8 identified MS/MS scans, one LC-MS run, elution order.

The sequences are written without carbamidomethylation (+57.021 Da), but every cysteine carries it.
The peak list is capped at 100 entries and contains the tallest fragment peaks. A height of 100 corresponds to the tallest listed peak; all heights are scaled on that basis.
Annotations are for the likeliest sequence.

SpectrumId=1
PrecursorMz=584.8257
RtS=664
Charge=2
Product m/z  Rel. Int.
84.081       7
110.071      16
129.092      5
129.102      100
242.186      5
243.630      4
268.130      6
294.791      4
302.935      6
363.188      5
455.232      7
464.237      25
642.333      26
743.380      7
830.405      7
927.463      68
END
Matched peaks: {"84.081": "imm K-NH3", "242.186": "b2", "363.188": "y7-H2O 2+", "455.232": "y9-H2O 2+", "464.237": "y9 2+", "642.333": "y6", "743.380": "y7", "830.405": "y8", "927.463": "y9"}
Best match: LKPSTPNAQGR, probability 0.90
Calculated mass: 1167.6360 Da
Error: +0.7 ppm
Residues the ladder does not order: L1-K2, P6-R11

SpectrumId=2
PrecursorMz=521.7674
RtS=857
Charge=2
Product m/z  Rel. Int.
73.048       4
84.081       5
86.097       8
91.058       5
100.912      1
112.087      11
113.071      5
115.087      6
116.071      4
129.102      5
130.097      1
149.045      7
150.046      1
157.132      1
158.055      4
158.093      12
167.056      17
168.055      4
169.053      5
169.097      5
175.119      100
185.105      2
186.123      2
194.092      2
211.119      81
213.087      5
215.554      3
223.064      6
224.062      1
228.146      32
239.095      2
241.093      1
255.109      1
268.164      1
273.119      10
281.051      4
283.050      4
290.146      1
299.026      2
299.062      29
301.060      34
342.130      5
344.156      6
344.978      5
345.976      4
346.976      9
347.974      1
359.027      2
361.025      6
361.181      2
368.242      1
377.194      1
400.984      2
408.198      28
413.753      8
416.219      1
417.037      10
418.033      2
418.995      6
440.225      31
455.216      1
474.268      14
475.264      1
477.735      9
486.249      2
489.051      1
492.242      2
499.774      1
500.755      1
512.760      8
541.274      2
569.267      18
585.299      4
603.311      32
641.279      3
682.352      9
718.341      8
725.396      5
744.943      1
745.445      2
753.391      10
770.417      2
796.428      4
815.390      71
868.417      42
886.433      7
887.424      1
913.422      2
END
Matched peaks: {"86.097": "imm L/I", "112.087": "imm R-NH3", "158.093": "y1-NH3", "175.119": "y1", "211.119": "b2-NH3", "213.087": "internal-PD", "228.146": "b2", "273.119": "y2-NH3", "290.146": "y2", "342.130": "internal-PDE", "344.156": "y3-NH3", "361.181": "y3", "377.194": "b7 2+", "408.198": "y7 2+", "440.225": "b4", "455.216": "internal-PDEL", "474.268": "y4", "477.735": "y8-NH3 2+", "486.249": "y8 2+", "512.760": "prec-H2O 2+", "541.274": "a5", "569.267": "b5", "585.299": "y5-H2O", "603.311": "y5", "641.279": "internal-PDELAD", "682.352": "b6", "718.341": "y6", "725.396": "a7", "753.391": "b7", "815.390": "y7", "868.417": "b8"}
Best match: ARPDELADR, probability 0.99
Calculated mass: 1041.5203 Da
Error: -0.1 ppm
Residues the ladder does not order: none

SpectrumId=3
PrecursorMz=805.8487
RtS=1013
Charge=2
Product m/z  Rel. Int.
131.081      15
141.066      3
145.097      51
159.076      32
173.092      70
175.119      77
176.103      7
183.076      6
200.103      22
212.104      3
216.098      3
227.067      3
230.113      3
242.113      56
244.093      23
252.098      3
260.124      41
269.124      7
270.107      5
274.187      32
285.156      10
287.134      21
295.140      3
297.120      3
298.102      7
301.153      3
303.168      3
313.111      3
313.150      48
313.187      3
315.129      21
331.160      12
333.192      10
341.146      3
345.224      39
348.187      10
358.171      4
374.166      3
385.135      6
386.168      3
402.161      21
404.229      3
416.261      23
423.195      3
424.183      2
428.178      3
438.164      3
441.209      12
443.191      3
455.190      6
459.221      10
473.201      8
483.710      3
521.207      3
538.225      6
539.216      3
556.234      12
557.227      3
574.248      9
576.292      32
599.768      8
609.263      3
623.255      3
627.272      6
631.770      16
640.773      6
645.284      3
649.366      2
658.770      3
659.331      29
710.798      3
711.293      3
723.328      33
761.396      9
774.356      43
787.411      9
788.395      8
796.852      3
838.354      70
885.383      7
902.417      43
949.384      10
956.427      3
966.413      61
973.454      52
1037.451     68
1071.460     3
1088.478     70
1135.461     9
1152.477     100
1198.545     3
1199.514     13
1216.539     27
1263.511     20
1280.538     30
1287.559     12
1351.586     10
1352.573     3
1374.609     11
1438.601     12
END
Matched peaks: {"131.081": "internal-AS-CO", "141.066": "internal-AS-H2O", "145.097": "a2", "159.076": "internal-AS", "173.092": "b2", "175.119": "y1", "200.103": "internal-AQ", "212.104": "internal-ASA-H2O", "216.098": "internal-QD-CO", "230.113": "internal-ASA", "242.113": "b3-H2O", "244.093": "internal-QD", "260.124": "b3", "269.124": "internal-SAQ-H2O", "274.187": "y2", "287.134": "internal-SAQ", "303.168": "a4", "313.150": "b4-H2O", "315.129": "internal-AQD", "331.160": "b4", "345.224": "y3", "358.171": "internal-ASAQ", "386.168": "internal-AQDA", "402.161": "internal-SAQD", "416.261": "y4", "441.209": "b5-H2O", "443.191": "internal-QDAQ", "459.221": "b5", "483.710": "y8 2+", "556.234": "b6-H2O", "574.248": "b6", "576.292": "y5", "627.272": "b7-H2O", "631.770": "y11-H2O 2+", "640.773": "y11 2+", "645.284": "b7", "659.331": "y6-CH4SO", "710.798": "y13-H2O 2+", "711.293": "y13-NH3 2+", "723.328": "y6", "774.356": "y7-CH4SO", "838.354": "y7", "902.417": "y8-CH4SO", "949.384": "y8-NH3", "966.413": "y8", "973.454": "y9-CH4SO", "1037.451": "y9", "1088.478": "y10-CH4SO", "1135.461": "y10-NH3", "1152.477": "y10", "1216.539": "y11-CH4SO", "1263.511": "y11-NH3", "1280.538": "y11", "1374.609": "y13-CH4SO", "1438.601": "y13"}
Best match: TASAQDAQDM[+15.9949]CAAVR, probability 0.99
Calculated mass: 1609.6825 Da
Error: +0.2 ppm
Residues the ladder does not order: T1-A2

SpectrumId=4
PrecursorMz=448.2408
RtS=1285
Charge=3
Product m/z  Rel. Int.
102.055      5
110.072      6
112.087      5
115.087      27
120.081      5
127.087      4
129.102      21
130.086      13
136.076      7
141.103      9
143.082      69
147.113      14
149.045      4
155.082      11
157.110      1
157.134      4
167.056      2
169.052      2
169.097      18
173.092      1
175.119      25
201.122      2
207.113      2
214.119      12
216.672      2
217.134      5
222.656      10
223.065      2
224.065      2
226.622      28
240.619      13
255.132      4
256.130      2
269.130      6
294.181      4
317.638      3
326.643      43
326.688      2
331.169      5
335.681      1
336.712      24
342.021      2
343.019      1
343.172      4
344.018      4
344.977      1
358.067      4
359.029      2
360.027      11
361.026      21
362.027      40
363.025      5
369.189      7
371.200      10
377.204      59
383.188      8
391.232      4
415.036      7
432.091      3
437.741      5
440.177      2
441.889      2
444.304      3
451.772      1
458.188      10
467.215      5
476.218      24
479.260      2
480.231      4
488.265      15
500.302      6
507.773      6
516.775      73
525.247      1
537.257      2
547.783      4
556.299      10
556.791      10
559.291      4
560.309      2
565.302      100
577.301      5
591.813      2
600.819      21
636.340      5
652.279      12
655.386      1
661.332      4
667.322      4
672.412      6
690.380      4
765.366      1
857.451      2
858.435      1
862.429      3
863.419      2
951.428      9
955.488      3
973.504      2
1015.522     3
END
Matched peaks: {"102.055": "imm E", "112.087": "imm R-NH3", "115.087": "a2", "127.087": "internal-PG-CO", "141.103": "internal-AP-CO", "143.082": "b2", "155.082": "internal-PG", "157.110": "y1-H2O", "169.097": "internal-AP", "175.119": "y1", "214.119": "b3", "222.656": "y3 2+", "256.130": "internal-PGT", "336.712": "y5 2+", "377.204": "y10 3+", "437.741": "y7 2+", "444.304": "y3", "458.188": "internal-PGTSD", "479.260": "y8-H2O 2+", "488.265": "y8 2+", "507.773": "y9-H2O 2+", "516.775": "y9 2+", "556.299": "y10-H2O 2+", "556.791": "y10-NH3 2+", "565.302": "y10 2+", "591.813": "y11-H2O 2+", "600.819": "y11 2+", "636.340": "y12 2+", "655.386": "y5-NH3", "672.412": "y5", "857.451": "y7-NH3", "1015.522": "y9-NH3"}
Best match: AAAPGTSDVELRR, probability 0.99
Calculated mass: 1341.7001 Da
Error: +0.4 ppm
Residues the ladder does not order: S7-D8, V9-E10, L11-R12
Likely also present: ARDHGDLEGPFK, charge 3, m/z 447.89; its peaks: y1 147.113, y2 294.181, b3 343.172, y3 391.232, b4 480.231, b5 537.257, y5 577.301, b6 652.279, y6 690.380, b7 765.366, y8 862.429, b9 951.428

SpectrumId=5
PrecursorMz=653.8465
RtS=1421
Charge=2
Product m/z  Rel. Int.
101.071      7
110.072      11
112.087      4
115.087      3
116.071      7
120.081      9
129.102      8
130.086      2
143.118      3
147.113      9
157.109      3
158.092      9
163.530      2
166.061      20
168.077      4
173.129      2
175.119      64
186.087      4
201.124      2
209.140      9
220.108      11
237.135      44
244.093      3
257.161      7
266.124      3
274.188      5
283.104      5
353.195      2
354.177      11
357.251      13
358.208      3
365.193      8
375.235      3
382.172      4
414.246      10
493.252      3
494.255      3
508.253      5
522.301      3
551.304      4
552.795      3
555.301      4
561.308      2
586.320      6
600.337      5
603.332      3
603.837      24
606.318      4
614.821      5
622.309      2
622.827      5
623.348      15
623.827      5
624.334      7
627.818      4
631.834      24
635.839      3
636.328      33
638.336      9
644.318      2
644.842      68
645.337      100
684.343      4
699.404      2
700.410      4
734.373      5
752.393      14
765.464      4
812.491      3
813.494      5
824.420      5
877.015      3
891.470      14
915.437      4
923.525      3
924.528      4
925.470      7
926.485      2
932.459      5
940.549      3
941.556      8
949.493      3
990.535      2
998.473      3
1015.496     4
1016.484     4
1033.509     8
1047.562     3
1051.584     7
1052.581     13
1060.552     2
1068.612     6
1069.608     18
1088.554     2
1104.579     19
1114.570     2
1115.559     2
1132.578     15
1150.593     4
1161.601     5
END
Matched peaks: {"101.071": "a1", "112.087": "imm R-NH3", "120.081": "imm F", "157.109": "y1-H2O", "158.092": "a2", "168.077": "b2-H2O", "173.129": "internal-TV-CO", "175.119": "y1", "186.087": "b2", "201.124": "internal-TV", "257.161": "y2-NH3", "274.188": "y2", "283.104": "b4-NH3", "358.208": "y3-NH3", "375.235": "y3", "382.172": "b5-NH3", "508.253": "b10-H2O 2+", "522.301": "y4", "552.795": "y10-NH3 2+", "555.301": "b6", "561.308": "y10 2+", "623.348": "y5", "644.842": "prec-H2O 2+", "645.337": "prec-NH3 2+", "684.343": "b7", "752.393": "y6", "891.470": "y7-NH3", "915.437": "b9-NH3", "932.459": "b9", "990.535": "y8-NH3", "1015.496": "b10-H2O", "1016.484": "b10-NH3", "1033.509": "b10", "1047.562": "y9-NH3", "1104.579": "y10-NH3", "1114.570": "b11-H2O", "1115.559": "b11-NH3", "1132.578": "b11", "1161.601": "y11-NH3"}
Best match: QGGGVRETFTVR, probability 0.99
Calculated mass: 1305.6789 Da
Error: -0.4 ppm
Residues the ladder does not order: Q1-G2, G3-R6
Likely also present: VHQQLVNEPLK, charge 2, m/z 652.87; its peaks: y1 147.113, b2 237.135, y3 357.251, b3 365.193, b4 493.252, y5 600.337, y6 699.404, y7 812.491, y8 940.549, y9 1068.612

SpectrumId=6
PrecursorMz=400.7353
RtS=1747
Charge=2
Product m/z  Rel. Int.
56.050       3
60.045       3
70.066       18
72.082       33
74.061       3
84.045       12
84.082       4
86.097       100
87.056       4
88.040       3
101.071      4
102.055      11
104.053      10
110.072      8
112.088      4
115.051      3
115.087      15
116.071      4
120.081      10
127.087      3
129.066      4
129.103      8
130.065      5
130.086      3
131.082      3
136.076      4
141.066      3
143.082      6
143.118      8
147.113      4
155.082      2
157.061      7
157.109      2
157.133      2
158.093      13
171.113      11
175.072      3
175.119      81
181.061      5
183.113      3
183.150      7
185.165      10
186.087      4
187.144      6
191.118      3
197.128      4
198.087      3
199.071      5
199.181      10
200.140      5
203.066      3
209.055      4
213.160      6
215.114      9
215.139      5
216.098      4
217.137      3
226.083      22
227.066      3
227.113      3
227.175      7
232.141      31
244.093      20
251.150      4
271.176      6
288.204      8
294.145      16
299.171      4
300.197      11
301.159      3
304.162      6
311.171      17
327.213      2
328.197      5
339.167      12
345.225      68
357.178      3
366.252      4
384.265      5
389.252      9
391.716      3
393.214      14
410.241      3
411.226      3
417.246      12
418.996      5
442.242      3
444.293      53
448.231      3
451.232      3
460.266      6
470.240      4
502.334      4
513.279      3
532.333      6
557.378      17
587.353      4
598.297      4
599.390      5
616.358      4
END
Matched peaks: {"72.082": "imm V", "84.045": "imm E-H2O", "86.097": "imm L/I", "87.056": "imm N", "102.055": "a1", "112.088": "imm R-NH3", "143.118": "internal-LG-CO", "157.109": "y1-H2O", "158.093": "y1-NH3", "171.113": "internal-LG", "175.119": "y1", "185.165": "internal-IV-CO", "213.160": "internal-IV", "215.114": "y2-NH3", "216.098": "a2", "226.083": "b2-H2O", "227.066": "b2-NH3", "232.141": "y2", "244.093": "b2", "327.213": "y3-H2O", "328.197": "y3-NH3", "339.167": "b3-H2O", "345.225": "y3", "357.178": "b3", "444.293": "y4", "557.378": "y5"}
Best match: ENIVLGR, probability 0.95
Calculated mass: 799.4552 Da
Error: +1.1 ppm
Residues the ladder does not order: E1-N2

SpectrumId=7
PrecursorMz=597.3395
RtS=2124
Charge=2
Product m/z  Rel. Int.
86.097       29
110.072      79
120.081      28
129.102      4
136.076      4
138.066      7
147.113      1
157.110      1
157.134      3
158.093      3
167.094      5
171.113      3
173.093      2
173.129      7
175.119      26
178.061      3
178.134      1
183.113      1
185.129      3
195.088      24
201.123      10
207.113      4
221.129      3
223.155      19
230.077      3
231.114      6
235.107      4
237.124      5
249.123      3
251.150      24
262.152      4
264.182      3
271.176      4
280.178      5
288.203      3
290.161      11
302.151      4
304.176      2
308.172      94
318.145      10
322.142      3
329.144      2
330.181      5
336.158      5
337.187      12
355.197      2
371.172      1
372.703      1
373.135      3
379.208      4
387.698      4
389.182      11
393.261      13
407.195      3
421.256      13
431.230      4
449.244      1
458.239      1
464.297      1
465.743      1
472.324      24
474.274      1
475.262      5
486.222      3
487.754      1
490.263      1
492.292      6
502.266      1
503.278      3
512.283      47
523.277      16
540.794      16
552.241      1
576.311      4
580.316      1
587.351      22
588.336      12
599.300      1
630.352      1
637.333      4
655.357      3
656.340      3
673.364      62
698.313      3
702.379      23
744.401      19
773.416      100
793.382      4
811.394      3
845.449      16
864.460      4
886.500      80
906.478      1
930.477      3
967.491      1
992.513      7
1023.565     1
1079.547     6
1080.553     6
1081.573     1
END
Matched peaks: {"86.097": "imm L/I", "110.072": "imm H", "157.110": "y1-H2O", "157.134": "internal-LA-CO", "158.093": "y1-NH3", "167.094": "internal-GH-CO", "171.113": "b2", "175.119": "y1", "185.129": "internal-LA", "195.088": "internal-GH", "223.155": "internal-HL-CO", "251.150": "internal-HL", "271.176": "y2-NH3", "280.178": "a3", "288.203": "y2", "290.161": "b3-H2O", "308.172": "b3", "373.135": "internal-ADDA", "379.208": "internal-GHLA", "393.261": "a4", "421.256": "b4", "464.297": "a5", "472.324": "y4", "492.292": "b5", "503.278": "y9-H2O 2+", "512.283": "y9 2+", "540.794": "y10 2+", "587.351": "y5", "588.336": "prec-H2O 2+", "702.379": "y6", "773.416": "y7", "793.382": "b8", "886.500": "y8", "1023.565": "y9"}
Best match: LGHLADDAILR, probability 0.90
Calculated mass: 1192.6564 Da
Error: +6.7 ppm
Residues the ladder does not order: none
Likely also present: ISFTAPTGTAAR, charge 2, m/z 596.82; its peaks: b2 201.123, y5 475.262, y6 576.311, y7 673.364, y8 744.401, y9 845.449, y10 992.513, y11 1079.547

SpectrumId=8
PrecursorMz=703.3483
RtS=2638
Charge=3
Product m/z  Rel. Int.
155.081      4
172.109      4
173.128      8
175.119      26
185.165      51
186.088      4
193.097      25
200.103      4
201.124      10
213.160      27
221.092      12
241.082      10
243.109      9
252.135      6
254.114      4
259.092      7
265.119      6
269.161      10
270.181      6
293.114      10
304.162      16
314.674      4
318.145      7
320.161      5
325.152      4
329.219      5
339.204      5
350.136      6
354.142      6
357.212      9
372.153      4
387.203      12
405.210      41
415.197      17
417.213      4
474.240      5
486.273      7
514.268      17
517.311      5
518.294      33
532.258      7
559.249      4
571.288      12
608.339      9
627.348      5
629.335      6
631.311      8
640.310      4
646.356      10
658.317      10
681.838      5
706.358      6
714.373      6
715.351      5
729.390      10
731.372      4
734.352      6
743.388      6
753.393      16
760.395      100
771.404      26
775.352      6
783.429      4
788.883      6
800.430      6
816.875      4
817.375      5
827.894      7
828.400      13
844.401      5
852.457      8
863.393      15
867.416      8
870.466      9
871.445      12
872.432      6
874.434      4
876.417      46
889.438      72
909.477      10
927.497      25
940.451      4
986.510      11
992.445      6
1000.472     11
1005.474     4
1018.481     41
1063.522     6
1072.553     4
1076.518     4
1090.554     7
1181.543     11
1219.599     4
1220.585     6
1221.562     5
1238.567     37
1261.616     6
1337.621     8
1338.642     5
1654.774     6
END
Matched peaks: {"155.081": "internal-PG", "175.119": "y1", "185.165": "a2", "186.088": "internal-GQ", "193.097": "internal-GY-CO", "213.160": "b2", "221.092": "internal-GY", "241.082": "internal-EE-H2O", "243.109": "internal-GGQ", "252.135": "internal-PPG", "259.092": "internal-EE", "265.119": "internal-YE-CO", "270.181": "b3", "293.114": "internal-YE", "304.162": "y2", "314.674": "y5-H2O 2+", "318.145": "internal-PGY", "320.161": "internal-GYV", "329.219": "a4", "339.204": "b4-H2O", "350.136": "internal-GYE", "357.212": "b4", "372.153": "internal-EGGQ", "387.203": "y3-H2O", "405.210": "y3", "415.197": "internal-PPGY", "417.213": "internal-PGYV", "514.268": "internal-PPGYV", "518.294": "y4", "571.288": "internal-PPGYVG", "608.339": "b7", "646.356": "y5", "753.393": "b8-H2O", "760.395": "y7", "771.404": "b8", "827.894": "y15 2+", "828.400": "y15 2+ 13C", "852.457": "b9-H2O", "867.416": "y16-H2O 2+", "870.466": "b9", "876.417": "y16 2+", "889.438": "y8", "909.477": "b10-H2O", "927.497": "b10", "1000.472": "y9-H2O", "1018.481": "y9", "1072.553": "b11-H2O", "1090.554": "b11", "1181.543": "y10", "1219.599": "b12", "1238.567": "y11", "1654.774": "y15"}
Best match: LVGSPPGYVGYEEGGQLTER, probability 0.99
Calculated mass: 2107.0222 Da
Error: +0.4 ppm
Residues the ladder does not order: L1-V2, P6-G7

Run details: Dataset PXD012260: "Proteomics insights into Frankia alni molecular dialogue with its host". The sample comes from Frankia alni ACN14a. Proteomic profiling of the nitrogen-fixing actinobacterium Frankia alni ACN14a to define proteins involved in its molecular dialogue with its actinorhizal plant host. Experimental condition: strain: ACN14a. Protease used: trypsin. These spectra were measured on Q Exactive.